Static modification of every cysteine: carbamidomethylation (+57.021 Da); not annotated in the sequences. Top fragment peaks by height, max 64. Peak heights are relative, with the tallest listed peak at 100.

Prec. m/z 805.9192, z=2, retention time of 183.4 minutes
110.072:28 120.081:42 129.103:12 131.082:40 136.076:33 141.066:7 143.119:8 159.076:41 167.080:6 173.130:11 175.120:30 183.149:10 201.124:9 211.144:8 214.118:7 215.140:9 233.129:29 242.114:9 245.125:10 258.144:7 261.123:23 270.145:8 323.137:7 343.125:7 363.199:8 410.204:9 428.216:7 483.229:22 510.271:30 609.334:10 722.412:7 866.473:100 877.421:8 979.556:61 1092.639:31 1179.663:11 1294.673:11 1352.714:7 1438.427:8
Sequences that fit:
#1 SATGN[+0.9840]SILGSLVFTSR, 0.95
Mass error: -4.5 ppm; Share of listed intensity explained: 63%; Bonds covered: 10 of 15; From protein: GTPase IMAP family member 8 (GIMAP8, Q8ND71); Species: Homo sapiens; Residues the ladder does not order: S1-A2, T3-N5, G9-S10, T14-S15
Peak assignments:
immonium F	120.081
a2	131.082
b2-H2O	141.066
b2	159.076
int(SI-CO)	173.130
y1	175.120
int(SI)	201.124
b3-H2O	242.114
y2-NH3	245.125
int(LGS)	258.144
y3	363.199
y4	510.271
y5	609.334
y6	722.412
y8	866.473
y9	979.556
y10	1092.639
y11	1179.663

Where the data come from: The analysed material came from Homo sapiens. The sample: strain: primary human umbilical vein endothelial cells (HUVEC); material: cells; extract: nuclear protein fraction; treatment: untreated control; method: Q Exactive, data-dependent label-free. Enzyme used for proteolysis: trypsin. The fragmentation method was HCD.